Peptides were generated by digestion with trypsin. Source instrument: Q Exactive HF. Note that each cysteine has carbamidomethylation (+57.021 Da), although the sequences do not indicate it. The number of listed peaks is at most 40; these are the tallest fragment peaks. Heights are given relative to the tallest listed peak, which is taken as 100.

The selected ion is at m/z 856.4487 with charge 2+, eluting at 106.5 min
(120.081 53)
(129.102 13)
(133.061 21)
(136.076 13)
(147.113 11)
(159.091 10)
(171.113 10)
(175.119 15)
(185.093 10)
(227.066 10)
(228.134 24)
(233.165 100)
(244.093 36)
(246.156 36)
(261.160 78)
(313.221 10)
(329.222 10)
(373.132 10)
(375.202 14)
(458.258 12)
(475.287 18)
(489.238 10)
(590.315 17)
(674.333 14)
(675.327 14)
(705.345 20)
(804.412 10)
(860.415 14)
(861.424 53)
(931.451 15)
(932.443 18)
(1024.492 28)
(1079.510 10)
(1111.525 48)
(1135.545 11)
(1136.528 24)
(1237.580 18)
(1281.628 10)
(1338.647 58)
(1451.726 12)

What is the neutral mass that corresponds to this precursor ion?
Taking the proton mass 1.00728 off the m/z and then multiplying by 2 gives 1710.883 Da.

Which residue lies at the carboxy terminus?
Lysine, i.e. K.

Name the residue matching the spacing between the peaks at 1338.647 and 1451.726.
Delta = 113.079; match: leucine or isoleucine (L/I) (residue mass 113.084).

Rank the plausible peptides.
LFIGGLSYGVDDQSLK
How sure: 99%
Other candidates: n/a

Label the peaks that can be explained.
immonium F	120.081
y1-H2O	129.102
immonium Y	136.076
y1	147.113
int. IG	171.113
int. IGG	228.134
a2	233.165
int. DQ	244.093
b2	261.160
y3-H2O	329.222
int. FIGG	375.202
y4-NH3	458.258
y4	475.287
y5	590.315
y6	705.345
y7	804.412
y8	861.424
y9	1024.492
y10	1111.525
y12	1281.628
y13	1338.647
y14	1451.726

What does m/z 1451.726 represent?
The peak at m/z 1451.726 is y14: the last 14 residues (IGGLSYGVDDQSLK), charge 1+.

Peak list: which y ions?
y1, y4, y5, y6, y7, y8, y9, y10, y12, y13 and y14.

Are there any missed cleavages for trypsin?
There are none.

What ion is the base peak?
Peak at m/z 233.165, assigned a2: the first 2 residues (LF), charge 1+, minus CO.